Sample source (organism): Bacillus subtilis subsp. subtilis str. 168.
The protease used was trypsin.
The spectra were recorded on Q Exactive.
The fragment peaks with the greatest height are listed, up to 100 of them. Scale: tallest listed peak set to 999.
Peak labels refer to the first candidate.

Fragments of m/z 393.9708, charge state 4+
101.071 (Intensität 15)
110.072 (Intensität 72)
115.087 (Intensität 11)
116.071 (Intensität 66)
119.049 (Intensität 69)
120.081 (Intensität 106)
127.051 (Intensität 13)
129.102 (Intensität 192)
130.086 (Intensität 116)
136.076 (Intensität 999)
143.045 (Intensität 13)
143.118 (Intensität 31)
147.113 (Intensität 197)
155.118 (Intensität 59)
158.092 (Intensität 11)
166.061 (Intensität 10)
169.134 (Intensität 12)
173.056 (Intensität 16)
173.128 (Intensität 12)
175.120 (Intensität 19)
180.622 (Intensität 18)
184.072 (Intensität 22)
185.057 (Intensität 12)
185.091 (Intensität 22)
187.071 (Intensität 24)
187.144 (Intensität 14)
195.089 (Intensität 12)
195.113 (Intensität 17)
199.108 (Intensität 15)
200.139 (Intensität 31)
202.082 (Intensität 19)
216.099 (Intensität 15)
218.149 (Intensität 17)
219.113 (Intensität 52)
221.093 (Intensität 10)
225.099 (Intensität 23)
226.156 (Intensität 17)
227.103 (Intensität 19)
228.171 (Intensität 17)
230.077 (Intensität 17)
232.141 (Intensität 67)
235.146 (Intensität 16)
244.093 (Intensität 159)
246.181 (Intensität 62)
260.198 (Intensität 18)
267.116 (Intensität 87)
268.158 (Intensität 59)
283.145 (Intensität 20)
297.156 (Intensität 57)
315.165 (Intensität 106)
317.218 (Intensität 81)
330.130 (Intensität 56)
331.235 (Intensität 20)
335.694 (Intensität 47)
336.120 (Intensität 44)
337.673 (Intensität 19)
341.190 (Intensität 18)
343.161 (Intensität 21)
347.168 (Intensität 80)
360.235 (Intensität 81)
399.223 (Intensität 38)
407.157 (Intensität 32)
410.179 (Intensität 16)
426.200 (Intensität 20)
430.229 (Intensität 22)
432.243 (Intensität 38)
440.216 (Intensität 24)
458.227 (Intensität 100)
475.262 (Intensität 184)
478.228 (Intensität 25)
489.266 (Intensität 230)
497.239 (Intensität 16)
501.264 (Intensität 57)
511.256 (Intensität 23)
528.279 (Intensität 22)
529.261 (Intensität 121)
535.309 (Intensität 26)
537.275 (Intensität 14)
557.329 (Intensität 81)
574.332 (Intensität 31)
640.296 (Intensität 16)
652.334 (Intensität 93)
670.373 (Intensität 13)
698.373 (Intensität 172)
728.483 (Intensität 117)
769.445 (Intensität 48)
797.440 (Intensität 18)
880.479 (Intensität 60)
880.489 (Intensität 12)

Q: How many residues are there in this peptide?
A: Its length is 13 residues.

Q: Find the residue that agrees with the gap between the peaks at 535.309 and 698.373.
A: Measured gap 163.064 versus residue mass 163.063: a match to tyrosine (Y).

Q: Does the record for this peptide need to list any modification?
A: Yes. To report: deamidation on N10.

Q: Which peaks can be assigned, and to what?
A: imm. Q at 101.07, imm. H at 110.07, y1-H2O at 129.10, y1-NH3 at 130.09, imm. Y at 136.08, y1 at 147.11, internal N[+0.9840]G at 173.06, y3^2 at 180.62, b4^2 at 268.16, y3 at 360.24, b6^2 at 399.22, y4 at 475.26, b4 at 535.31, y5 at 574.33, b5 at 698.37, a6 at 769.45, b6 at 797.44, b7-H2O at 880.48

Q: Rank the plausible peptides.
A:
#1 HRLQYVTTVN[+0.9840]GRK: 0.99

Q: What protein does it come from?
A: UDP-N-acetylmuramoylalanine--D-glutamate ligase (murD, Q03522), residues 314 to 326.

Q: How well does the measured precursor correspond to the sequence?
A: Since the calculated m/z is 393.9706, the error works out to +0.6 ppm.

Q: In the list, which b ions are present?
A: b4, b5 and b6.

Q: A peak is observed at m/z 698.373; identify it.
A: m/z: 698.373 | Ion: b5 | Description: the first 5 residues (HRLQY), charge 1+